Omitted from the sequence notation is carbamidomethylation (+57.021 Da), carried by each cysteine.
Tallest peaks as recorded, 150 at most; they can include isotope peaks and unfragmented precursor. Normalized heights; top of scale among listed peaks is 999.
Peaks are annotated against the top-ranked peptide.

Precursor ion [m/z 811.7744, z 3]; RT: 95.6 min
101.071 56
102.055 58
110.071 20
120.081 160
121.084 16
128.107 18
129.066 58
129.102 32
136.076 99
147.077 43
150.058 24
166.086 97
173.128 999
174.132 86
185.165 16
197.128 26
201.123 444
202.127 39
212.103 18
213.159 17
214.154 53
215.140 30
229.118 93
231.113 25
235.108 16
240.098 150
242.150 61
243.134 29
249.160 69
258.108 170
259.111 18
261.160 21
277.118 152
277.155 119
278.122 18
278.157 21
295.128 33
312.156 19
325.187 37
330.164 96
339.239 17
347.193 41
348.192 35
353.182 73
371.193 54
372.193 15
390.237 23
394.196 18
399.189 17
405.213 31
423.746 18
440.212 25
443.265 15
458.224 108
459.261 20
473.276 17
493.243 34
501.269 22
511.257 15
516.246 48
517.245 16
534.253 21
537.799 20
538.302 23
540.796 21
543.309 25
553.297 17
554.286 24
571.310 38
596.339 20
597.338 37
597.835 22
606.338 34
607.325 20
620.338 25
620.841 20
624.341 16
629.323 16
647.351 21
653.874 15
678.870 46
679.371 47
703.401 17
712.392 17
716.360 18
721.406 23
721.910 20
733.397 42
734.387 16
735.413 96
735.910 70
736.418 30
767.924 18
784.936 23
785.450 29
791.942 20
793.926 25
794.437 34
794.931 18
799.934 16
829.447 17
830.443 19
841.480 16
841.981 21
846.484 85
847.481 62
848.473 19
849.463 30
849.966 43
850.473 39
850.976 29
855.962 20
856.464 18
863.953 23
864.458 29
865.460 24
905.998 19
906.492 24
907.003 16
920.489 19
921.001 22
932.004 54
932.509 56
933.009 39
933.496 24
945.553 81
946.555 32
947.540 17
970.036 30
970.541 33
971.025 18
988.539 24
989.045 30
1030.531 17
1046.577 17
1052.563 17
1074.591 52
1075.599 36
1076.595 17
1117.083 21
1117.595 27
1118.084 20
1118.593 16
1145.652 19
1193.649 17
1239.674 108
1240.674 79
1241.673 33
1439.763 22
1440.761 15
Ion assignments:
166.086 y1
295.128 y2
394.196 y3
1239.674 y10
620.338 y10^2
1439.763 y12
793.926 y13^2
932.004 y15^2
988.539 y16^2
1052.563 y17^2
1117.083 y18^2
201.123 b2
330.164 b3
458.224 b4
571.310 b5
277.118 y2-18
784.936 y13-18^2
841.480 y14-18^2
312.156 b3-18
440.212 b4-18
553.297 b5-18
554.286 b5-17
716.360 b6-18
829.447 b7-18
830.443 b7-17
173.128 a2
543.309 a5
185.165 internal IV-28
213.159 internal IV
214.154 internal QI-28
215.140 internal LE-28
229.118 internal VE
235.108 internal FS
240.098 internal EQ-18
242.150 internal QI
243.134 internal LE
249.160 internal IY-28
258.108 internal EQ
261.160 internal LF
277.155 internal IY
339.239 internal PIK
348.192 internal LFS
353.182 internal LEQ-18
371.193 internal LEQ
390.237 internal IYL
405.213 internal QIY
511.257 internal YLFS
534.253 internal EQIY
733.397 internal PIKEHQ
101.071 imm Q
102.055 imm E
110.071 imm H
120.081 imm F
136.076 imm Y
121.084 imm F M+1
174.132 a2 M+1
202.127 b2 M+1
259.111 internal EQ M+1
278.122 y2-18 M+1
278.157 internal IY M+1
372.193 internal LEQ M+1
620.841 y10^2 M+1
841.981 y14-18^2 M+1
932.509 y15^2 M+1
933.009 y15^2 M+2
989.045 y16^2 M+1
1117.595 y18^2 M+1
1240.674 y10 M+1
1241.673 y10 M+2
1440.761 y12 M+1
Match: SLEQIYLFSLPIKEHQIVEF
Confidence: confident
Modifications: none
Elemental formula: C116H177N25O32
Calculated mass: 2432.2991 Da
Error: +0.9 ppm
Share of listed intensity explained: 67%
Bond coverage: 10 of 19
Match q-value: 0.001
Observed mass: 2432.301 Da
Cleavage: one end was not made by the enzyme
Stretches of unproven order: S1-L2, Y6-L7, S9-L10, P11-I17

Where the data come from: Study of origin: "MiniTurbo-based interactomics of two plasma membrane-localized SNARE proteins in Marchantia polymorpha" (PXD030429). Species of origin: Marchantia polymorpha. The study sets up miniTurbo-based proximity biotin labelling in the liverwort Marchantia polymorpha, using the plasma membrane SNARE proteins MpSYP12A and MpSYP13B as baits. Streptavidin pulldowns are compared with a Myc co-immunoprecipitation approach to identify candidate interactors of each SNARE. The peptides result from digestion with trypsin. Instrument: Q Exactive; fragmentation: HCD.